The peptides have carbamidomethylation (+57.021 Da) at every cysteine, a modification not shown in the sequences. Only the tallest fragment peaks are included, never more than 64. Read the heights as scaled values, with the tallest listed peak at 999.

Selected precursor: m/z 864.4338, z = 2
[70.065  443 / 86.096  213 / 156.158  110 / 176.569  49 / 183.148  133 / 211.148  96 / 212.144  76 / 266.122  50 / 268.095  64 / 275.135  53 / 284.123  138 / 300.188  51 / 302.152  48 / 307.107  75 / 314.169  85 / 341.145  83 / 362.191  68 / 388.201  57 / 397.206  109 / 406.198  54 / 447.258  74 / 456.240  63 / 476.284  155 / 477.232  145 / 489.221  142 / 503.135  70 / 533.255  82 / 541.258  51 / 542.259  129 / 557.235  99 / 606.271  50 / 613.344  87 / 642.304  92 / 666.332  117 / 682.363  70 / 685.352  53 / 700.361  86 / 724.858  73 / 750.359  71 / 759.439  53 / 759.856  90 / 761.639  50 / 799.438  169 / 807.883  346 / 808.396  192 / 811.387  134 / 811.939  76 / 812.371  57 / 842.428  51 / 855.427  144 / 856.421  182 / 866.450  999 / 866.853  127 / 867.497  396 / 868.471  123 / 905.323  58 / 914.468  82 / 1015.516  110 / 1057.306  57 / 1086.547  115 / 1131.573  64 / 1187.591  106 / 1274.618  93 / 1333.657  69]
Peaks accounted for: 70.065 imm P; 86.096 imm L/I; 183.148 a2; 211.148 b2; 284.123 int(PAD); 341.145 int(PADG); 397.206 b4; 476.284 y4; 541.258 b6; 613.344 y5; 642.304 b7; 666.332 y13++; 682.363 y6-H2O; 700.361 y6; 750.359 y15-H2O++; 799.438 y7; 807.883 y16++; 855.427 parent-H2O++; 914.468 y8; 1015.516 y9; 1086.547 y10; 1187.591 y11; 1274.618 y12
Peptide call: LPADGSTATDVSHSTIR [high, 90%]
Molecular formula: C71H118N22O28
Calculated mass: 1726.8486 Da
Matched intensity: 40%
Backbone bonds with an ion: 12 of 16
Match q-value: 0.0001
Measured neutral mass: 1726.853 Da

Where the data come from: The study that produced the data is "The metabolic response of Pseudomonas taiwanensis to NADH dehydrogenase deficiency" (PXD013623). Species of origin: Pseudomonas taiwanensis. Experimental condition: strain: VLB120; material: cells. Proteins were proteolysed with trypsin. The measurements were made on 6550 iFunnel Q-TOF LC/MS.